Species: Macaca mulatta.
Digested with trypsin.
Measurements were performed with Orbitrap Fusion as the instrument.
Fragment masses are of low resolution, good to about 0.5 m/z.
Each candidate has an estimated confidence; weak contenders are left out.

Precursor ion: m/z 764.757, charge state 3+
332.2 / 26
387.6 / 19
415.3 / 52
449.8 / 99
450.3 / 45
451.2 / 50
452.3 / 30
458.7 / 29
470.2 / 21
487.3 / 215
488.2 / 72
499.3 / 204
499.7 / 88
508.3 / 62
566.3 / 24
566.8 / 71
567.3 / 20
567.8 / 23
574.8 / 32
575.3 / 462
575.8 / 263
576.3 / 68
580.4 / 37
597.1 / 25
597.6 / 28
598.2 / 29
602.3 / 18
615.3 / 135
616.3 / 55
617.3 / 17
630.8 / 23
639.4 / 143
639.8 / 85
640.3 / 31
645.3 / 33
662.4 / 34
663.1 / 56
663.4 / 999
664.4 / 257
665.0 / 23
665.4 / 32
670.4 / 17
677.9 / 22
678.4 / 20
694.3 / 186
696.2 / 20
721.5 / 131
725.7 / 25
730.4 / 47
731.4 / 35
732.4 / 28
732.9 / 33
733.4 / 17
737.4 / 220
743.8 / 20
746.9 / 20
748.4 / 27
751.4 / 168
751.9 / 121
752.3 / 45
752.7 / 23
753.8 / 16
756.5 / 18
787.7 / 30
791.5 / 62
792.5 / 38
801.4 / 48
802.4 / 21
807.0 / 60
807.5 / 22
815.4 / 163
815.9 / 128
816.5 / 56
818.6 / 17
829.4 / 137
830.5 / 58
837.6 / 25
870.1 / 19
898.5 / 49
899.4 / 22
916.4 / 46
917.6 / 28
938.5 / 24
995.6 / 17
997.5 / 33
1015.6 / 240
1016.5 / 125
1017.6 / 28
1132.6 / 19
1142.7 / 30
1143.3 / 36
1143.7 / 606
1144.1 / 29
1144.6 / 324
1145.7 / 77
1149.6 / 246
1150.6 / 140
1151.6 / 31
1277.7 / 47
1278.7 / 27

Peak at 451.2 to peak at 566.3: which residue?
A residue mass of 115.0, that of aspartate (D), matches the observed gap of 115.1.

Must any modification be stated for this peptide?
Yes. Modification(s): a TMTpro tag on the N-terminus and a TMTpro tag on K15.

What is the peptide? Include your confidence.
[TMTpro]-PEAQVSVQPNFQPDK[TMTpro] - confident, 99%

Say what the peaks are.
mz,ion
451.2,y1
499.3,b7-H2O(2+)
508.3,b7(2+)
566.3,y2
575.3,y7(2+)
602.3,b3
639.4,y8(2+)
663.4,y3
664.4,y3+i
677.9,b10(2+)
730.4,b4
751.4,b11(2+)
791.5,y4
792.5,y4+i
815.4,b12(2+)
829.4,b5
830.5,b5+i
898.5,b6-H2O
899.4,b6-H2O+i
938.5,y5
1015.6,b7
1016.5,b7+i
1143.7,b8
1149.6,y7
1150.6,y7+i
1277.7,y8
1278.7,y8+i

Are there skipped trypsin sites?
None.

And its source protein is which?
Prostaglandin-H2 D-isomerase (EGK_07166, G7NEV6), residues 24 to 38; the same sequence is also encoded elsewhere (other genes: 1).